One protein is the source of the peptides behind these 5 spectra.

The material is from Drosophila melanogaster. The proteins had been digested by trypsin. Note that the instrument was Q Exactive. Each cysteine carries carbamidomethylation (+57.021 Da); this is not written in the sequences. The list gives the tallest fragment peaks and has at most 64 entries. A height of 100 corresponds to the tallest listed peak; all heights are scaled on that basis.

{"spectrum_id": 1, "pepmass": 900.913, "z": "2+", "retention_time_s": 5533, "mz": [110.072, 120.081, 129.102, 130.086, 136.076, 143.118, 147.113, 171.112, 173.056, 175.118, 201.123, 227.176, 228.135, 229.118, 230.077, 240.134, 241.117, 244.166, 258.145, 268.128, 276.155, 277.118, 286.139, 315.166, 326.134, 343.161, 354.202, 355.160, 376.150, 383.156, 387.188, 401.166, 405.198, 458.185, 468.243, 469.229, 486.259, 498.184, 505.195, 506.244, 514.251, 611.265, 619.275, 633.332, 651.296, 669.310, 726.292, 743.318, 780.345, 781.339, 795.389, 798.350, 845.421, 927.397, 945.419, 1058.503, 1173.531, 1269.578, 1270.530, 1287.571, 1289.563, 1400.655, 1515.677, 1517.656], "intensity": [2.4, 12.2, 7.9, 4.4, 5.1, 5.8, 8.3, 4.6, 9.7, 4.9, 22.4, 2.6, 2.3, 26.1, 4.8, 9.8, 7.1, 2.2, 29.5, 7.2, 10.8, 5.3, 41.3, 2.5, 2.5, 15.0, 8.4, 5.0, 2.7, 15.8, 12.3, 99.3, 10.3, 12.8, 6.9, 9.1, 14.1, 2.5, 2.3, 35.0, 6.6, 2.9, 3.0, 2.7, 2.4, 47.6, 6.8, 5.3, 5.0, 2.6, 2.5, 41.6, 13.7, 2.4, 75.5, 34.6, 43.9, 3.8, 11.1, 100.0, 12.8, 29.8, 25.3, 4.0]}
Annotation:
y1 +K 147.11
y2 +E 276.16
y3 +E 405.20
y4 +T 506.24
y5 +Y 669.31
y6 +E 798.35
y7 +F 945.42
y8 +L 1058.50
y9 +D 1173.53
y10 +N 1287.57
y11 +I 1400.66
y12 +D 1515.68
b2 +DG 173.06
b3 +I 286.14
b4 +D 401.17
b5 +I 514.25
b7 +ND 743.32
y1-H2O 129.10
y1-NH3 130.09
y3-H2O 387.19
y5-H2O 651.30
y6-H2O 780.35
b3-H2O 268.13
b4-H2O 383.16
b6-NH3 611.27
b7-NH3 726.29
a3 258.15
a5 486.26
internal GI-CO 143.12
internal GI 171.11
internal ID-CO 201.12
internal IN 228.14
internal ID 229.12
internal ND 230.08
internal FE 277.12
internal DIN 343.16
internal DIND 458.19
imm F 120.08
imm Y 136.08
Likeliest peptide: DGIDINDLFEYTEEK (99%)

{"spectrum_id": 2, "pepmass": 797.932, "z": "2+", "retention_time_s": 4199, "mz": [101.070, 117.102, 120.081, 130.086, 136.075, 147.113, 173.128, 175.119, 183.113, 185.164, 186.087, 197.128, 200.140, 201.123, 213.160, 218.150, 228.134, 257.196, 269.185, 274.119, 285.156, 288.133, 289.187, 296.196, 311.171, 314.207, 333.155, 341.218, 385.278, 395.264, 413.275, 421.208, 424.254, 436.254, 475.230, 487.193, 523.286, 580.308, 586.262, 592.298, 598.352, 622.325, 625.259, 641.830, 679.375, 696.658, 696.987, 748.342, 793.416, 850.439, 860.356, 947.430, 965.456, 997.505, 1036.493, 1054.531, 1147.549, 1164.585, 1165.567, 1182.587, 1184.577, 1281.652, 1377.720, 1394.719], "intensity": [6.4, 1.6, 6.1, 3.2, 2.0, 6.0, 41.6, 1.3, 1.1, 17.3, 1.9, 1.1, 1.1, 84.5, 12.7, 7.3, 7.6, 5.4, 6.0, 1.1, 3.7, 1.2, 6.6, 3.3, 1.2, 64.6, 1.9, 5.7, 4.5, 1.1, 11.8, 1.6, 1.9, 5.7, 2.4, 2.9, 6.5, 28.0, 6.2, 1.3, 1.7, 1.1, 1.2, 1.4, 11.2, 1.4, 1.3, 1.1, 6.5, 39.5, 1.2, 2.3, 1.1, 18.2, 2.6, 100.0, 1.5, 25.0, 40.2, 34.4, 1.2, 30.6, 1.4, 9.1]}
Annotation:
y1 +K 147.11
y2 +A 218.15
y3 +A 289.19
y4 +F 436.25
y5 +S 523.29
y6 +G 580.31
y7 +V 679.38
y8 +N 793.42
y9 +G 850.44
y10 +F 997.51
y11 +G 1054.53
y12 +Q 1182.59
y13 +V 1281.65
b2 +TV 201.12
b3 +I 314.21
b4 +V 413.28
b6 +QG 598.35
b14 1377.72
y1-NH3 130.09
y2-H2O 200.14
y12-H2O 1164.59
y12-NH3 1165.57
b2-H2O 183.11
b3-H2O 296.20
b4-H2O 395.26
a2 173.13
a4 385.28
internal VI-CO 185.16
internal QG 186.09
internal VI 213.16
internal VQ 228.13
internal VQG 285.16
internal QGF 333.16
internal IVQ 341.22
imm Q 101.07
imm F 120.08
Likeliest peptide: TVIVQGFGNVGSFAAK (99%)

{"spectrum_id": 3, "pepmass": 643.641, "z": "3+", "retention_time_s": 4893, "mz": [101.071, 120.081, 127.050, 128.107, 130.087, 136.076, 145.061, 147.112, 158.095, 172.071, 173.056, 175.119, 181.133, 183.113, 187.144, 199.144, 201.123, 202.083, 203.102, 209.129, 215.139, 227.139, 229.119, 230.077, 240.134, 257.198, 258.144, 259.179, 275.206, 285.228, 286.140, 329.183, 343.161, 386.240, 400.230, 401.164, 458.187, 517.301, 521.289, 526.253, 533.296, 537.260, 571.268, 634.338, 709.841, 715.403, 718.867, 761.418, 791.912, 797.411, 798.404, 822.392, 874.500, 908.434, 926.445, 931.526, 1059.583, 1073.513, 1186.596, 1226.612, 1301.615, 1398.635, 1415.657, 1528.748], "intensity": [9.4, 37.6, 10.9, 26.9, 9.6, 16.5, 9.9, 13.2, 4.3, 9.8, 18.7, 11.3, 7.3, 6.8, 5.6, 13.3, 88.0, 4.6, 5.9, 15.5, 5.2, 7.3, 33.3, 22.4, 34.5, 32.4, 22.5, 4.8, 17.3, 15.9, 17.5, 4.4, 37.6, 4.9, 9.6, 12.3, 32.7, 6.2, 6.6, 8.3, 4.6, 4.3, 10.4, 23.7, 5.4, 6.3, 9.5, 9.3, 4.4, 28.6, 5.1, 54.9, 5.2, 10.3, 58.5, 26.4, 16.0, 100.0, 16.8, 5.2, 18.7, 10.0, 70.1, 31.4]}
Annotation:
y1 +K 147.11
y2 +K 275.21
y4 +EE 533.30
y5 +T 634.34
y6 +Y 797.41
y7 +E 926.45
y8 +F 1073.51
y8^2+ 537.26
y9 +L 1186.60
y10 +D 1301.62
y11 +N 1415.66
y12 +I 1528.75
y13^2+ +D 822.39
b2 +DG 173.06
b3 +I 286.14
b4 +D 401.16
y1-NH3 130.09
y2-H2O 257.20
y3-H2O 386.24
y7-H2O 908.43
y11-NH3 1398.64
a2 145.06
a3 258.14
internal ID-CO 201.12
internal ND-CO 202.08
internal ID 229.12
internal ND 230.08
internal DIN 343.16
internal DIND 458.19
imm F 120.08
imm Y 136.08
Likeliest peptide: DGIDINDLFEYTEEKK (99%)

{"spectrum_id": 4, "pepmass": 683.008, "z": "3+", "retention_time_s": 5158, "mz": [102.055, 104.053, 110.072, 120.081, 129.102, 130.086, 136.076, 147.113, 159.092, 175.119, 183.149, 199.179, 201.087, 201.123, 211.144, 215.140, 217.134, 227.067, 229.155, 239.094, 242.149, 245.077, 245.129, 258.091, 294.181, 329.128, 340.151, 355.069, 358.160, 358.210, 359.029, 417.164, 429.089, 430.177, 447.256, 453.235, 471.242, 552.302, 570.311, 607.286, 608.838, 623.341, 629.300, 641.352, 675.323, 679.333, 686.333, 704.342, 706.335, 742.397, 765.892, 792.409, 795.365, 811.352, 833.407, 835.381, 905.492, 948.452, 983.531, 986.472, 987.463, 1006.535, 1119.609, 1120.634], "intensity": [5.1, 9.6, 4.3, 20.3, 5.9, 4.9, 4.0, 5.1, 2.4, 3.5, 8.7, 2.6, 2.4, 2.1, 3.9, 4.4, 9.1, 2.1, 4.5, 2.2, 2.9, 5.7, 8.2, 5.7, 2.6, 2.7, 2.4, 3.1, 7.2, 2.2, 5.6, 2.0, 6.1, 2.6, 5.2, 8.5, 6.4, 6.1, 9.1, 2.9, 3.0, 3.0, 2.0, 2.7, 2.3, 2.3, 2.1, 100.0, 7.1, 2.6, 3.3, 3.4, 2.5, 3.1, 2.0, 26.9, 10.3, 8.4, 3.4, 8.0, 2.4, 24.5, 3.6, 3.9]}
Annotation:
y1 +K 147.11
y4 +ATQ 447.26
y5 +C 607.29
y6 +P 704.34
y7 +M 835.38
y8 +L 948.45
b2 +ED 245.08
b3 +L 358.16
b4 +L 471.24
b5 +V 570.31
b6 +A 641.35
b9 +ETD 986.47
y1-H2O 129.10
y1-NH3 130.09
y3-H2O 358.21
y6-H2O 686.33
b2-H2O 227.07
b3-H2O 340.15
b4-H2O 453.24
b5-H2O 552.30
b6-H2O 623.34
a1 102.06
internal AE 201.09
internal PC 258.09
internal PCA 329.13
internal AETD 417.16
internal PCAT 430.18
imm M 104.05
Likeliest peptide: EDLLVAETDILMPCATQK (99%)

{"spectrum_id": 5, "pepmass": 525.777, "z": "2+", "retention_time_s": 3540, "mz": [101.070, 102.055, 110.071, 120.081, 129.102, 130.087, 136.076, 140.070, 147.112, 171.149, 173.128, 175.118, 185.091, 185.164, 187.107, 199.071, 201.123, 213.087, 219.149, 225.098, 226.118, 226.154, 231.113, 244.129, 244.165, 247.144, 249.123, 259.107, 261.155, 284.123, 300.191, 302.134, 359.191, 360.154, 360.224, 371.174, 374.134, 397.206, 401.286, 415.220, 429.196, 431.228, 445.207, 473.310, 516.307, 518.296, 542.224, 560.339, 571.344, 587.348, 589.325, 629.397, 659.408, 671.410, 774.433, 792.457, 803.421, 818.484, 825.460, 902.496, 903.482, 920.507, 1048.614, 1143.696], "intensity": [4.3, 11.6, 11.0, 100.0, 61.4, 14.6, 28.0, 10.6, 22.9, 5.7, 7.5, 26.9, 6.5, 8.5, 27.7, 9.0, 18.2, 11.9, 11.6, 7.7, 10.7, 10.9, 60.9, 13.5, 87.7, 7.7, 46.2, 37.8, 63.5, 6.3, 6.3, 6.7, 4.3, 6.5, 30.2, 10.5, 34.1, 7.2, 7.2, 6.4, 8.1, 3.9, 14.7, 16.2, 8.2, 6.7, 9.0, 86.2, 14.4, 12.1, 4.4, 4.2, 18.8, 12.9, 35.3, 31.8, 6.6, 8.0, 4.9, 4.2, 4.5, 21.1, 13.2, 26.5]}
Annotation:
y1 +K 147.11
y2 +N 261.16
y3 +V 360.22
y4 +L 473.31
y5 +S 560.34
y6 +V 659.41
y7 +D 774.43
y1-H2O 129.10
y1-NH3 130.09
y2-NH3 244.13
b2-H2O 259.11
b3-H2O 374.13
a1 102.06
a2 249.12
internal SL-CO 173.13
internal VS 187.11
internal SL 201.12
internal DVS-H2O 284.12
internal VSL 300.19
internal DVS 302.13
internal DVSL 415.22
imm F 120.08
Likeliest peptide: EFDVSLVNK (99%)

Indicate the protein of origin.
Glutamate dehydrogenase (bb8, Q9VCN3).

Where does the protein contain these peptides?
TVIVQGFGNVGSFAAK (282-297), EFDVSLVNK (311-319), DGIDINDLFEYTEEK (320-334), DGIDINDLFEYTEEKK (320-335), EDLLVAETDILMPCATQK (348-365).

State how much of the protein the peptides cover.
The covered part amounts to 59 of 535 residues (11%).